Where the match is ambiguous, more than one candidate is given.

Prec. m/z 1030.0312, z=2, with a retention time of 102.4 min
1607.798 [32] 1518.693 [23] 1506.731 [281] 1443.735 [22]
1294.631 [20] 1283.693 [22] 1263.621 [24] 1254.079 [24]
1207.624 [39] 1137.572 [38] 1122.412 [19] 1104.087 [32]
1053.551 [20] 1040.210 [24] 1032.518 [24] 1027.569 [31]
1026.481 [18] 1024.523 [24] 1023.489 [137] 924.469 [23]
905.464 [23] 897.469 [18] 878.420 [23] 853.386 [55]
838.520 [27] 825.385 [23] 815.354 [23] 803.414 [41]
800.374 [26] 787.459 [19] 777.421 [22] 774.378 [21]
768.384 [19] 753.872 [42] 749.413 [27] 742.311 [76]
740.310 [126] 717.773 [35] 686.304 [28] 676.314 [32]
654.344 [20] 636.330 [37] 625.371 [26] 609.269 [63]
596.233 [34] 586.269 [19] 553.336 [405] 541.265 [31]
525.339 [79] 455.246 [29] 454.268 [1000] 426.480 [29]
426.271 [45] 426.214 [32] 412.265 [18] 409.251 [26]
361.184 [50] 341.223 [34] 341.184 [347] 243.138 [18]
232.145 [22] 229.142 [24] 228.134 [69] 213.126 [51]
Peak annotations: y2 at 232.15; y3 at 361.18; y5 at 609.27; y6 at 740.31; y7 at 853.39; y11 at 1207.62; y14 at 1506.73; y14^2 at 753.87; y15^2 at 803.41; b2 at 213.13; b3 at 341.18; b4 at 454.27; b5 at 553.34; y6-64 at 676.31; a4 at 426.27; a5 at 525.34; int(VQ) at 228.13; int(VQL) at 341.22; int(PDSALG) at 541.27
Leading candidate: [+42.0106]-AVQLVPDSALGLLMM[+15.9949]TEGR [very likely]
Mods: acetylation on the N-terminus and oxidation on M15; Chemical formula: C88H151N23O29S2; Calculated monoisotopic mass: 2058.0489 Da; Intensity explained: 69%; Bond coverage: 10 of 18; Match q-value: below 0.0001; From protein: FERM domain-containing protein 4A (FRMD4A, Q9P2Q2); Protein positions: 2-20; Protein's organism: Homo sapiens; Neutral mass: 2058.048 Da; Residues the ladder does not order: A1-V2, P6-S8, A9-L12, M15-T16, G18-R19

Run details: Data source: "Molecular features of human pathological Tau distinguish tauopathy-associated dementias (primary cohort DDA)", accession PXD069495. The biological material was derived from Homo sapiens. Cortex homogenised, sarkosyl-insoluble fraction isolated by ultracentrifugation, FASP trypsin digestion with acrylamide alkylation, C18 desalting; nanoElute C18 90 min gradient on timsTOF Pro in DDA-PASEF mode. Experimental condition: material: cerebral cortex; clinical group: Alzheimer disease; extract: sarkosyl-insoluble fraction. For digestion, trypsin was used. Source instrument: timsTOF Pro.